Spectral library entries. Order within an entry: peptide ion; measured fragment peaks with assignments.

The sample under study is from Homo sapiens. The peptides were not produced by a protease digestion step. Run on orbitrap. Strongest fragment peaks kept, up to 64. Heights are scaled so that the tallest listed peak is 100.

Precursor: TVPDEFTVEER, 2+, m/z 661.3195
101.072 3
102.056 1 immonium E
104.072 1
110.072 2
120.082 11 immonium F
122.082 1
136.076 2
158.094 1 y1-NH3
173.129 48 a2
175.120 13 y1
183.114 4 b2-H2O
184.074 2
185.093 10 internal-PD-CO
187.110 2
187.145 4
197.130 1 internal-VP
199.109 2
201.124 23 b2
211.108 2 internal-VE-H2O
213.087 20 internal-PD
215.140 7
216.858 2
216.883 3
227.104 3
229.119 14 internal-VE
233.166 4
249.124 1 internal-FT
257.198 6
301.130 1
304.162 8 y2
314.137 2
324.193 3
342.131 12 internal-PDE
342.204 3
425.242 5
433.208 5 y3
443.191 1
443.256 2
461.203 2
489.200 3 internal-PDEF
532.274 8 y4
550.125 1
561.762 2
572.233 1
633.322 24 y5
643.318 3
644.315 5
652.337 2
654.303 8
780.394 23 y6
783.358 2
880.403 62
881.395 12
891.424 2 y7-H2O
909.432 27 y7
981.448 17
982.469 2
1024.457 35 y8
1094.524 8
1095.547 2
1103.506 6 y9-H2O
1121.513 100 y9
1123.534 4
1322.686 11
Est. probability: 99%

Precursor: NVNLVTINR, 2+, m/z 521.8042
86.097 6 immonium L/I
87.056 9 a1
88.040 13
120.081 7
127.087 3
141.102 5
157.134 1
169.097 10
175.119 7 y1
183.113 1 internal-VT-H2O
185.092 2
186.124 77 a2
197.093 1 b2-NH3
200.140 6 internal-NL-CO
201.123 2 internal-VT
213.087 3
214.119 30 b2
216.857 2
228.135 4 internal-NL
272.135 3 y2-NH3
289.163 4 y2
294.108 1
311.134 3 b3-NH3
327.203 3 internal-VNL
328.161 14 b3
337.186 2
355.196 2
360.155 2
402.245 3 y3
413.253 1 a4
441.247 6 b4
473.247 3
486.267 2 y4-NH3
503.295 34 y4
537.248 4
573.333 1
585.339 1 y5-NH3
602.363 45 y5
620.317 4
684.312 4
701.399 1
715.447 25 y6
725.426 1
767.381 2
811.483 1 y7-H2O
812.468 10 y7-NH3
813.457 3
814.479 1
829.486 100 y7
831.372 1
840.455 1
921.512 1
938.541 12
939.531 7
Est. probability: 99%

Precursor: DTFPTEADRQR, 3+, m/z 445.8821
120.081 27 immonium F
126.056 1
144.066 8
159.113 3
171.077 2
171.113 2 internal-PT-CO
175.120 3 y1
187.108 3
189.088 9 a2
199.072 3 b2-H2O
199.108 1 internal-PT
217.082 5 b2
221.129 1
303.178 1 y2
318.147 2
323.175 3 y5^2
346.140 2 b3-H2O
359.028 2
459.279 8 y3
464.736 2
478.236 3 y8-NH3^2
514.214 2 internal-PTEAD
551.771 1 y9-NH3^2
590.328 1
603.328 2
606.323 3
628.319 2 y5-NH3
705.392 4
719.051 7
757.356 2 y6-NH3
774.385 3 y6
816.390 1
857.429 1 y7-H2O
858.409 4 y7-NH3
875.436 12 y7
885.416 2
954.461 9
972.487 100 y8
1101.531 3
1119.556 40 y9
Est. probability: 99%

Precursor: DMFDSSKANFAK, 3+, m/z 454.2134
120.081 67 immonium F
129.103 38 y1-H2O
130.087 12 y1-NH3
136.076 2
147.113 24 y1
153.066 12
159.059 6
159.113 11
171.077 100
173.129 9
175.072 5 internal-SS
175.119 4
186.088 3 internal-AN
187.109 2
191.118 3
200.141 2 y2-H2O
201.069 2
201.124 4 y2-NH3
207.099 11
216.136 5 internal-SK
217.098 8
217.969 3
218.150 8 y2
219.080 87 a2
229.065 6 b2-H2O
235.108 14 internal-FD-CO
247.075 11 b2
251.122 4
263.103 16 internal-FD
333.157 4 internal-ANF
339.702 5 y6^2
350.134 2 internal-FDS
359.109 2
365.218 5 y3
404.190 2
436.224 5
459.169 2
475.737 3 y9-NH3^2
479.264 8 y4
487.302 10
532.290 2
550.299 31 y5
618.293 2
624.304 2
636.299 3
678.395 14 y6
706.352 2
707.387 6
708.366 3
732.334 2
750.345 7
765.431 26 y7
834.455 2 y8-H2O
852.458 73 y8
884.531 2
897.417 5
949.477 14 y9-H2O
950.462 2 y9-NH3
967.490 68 y9
968.465 8
1096.545 15 y10-H2O
1114.555 94 y10
1235.565 4
1380.570 2
Est. probability: 99%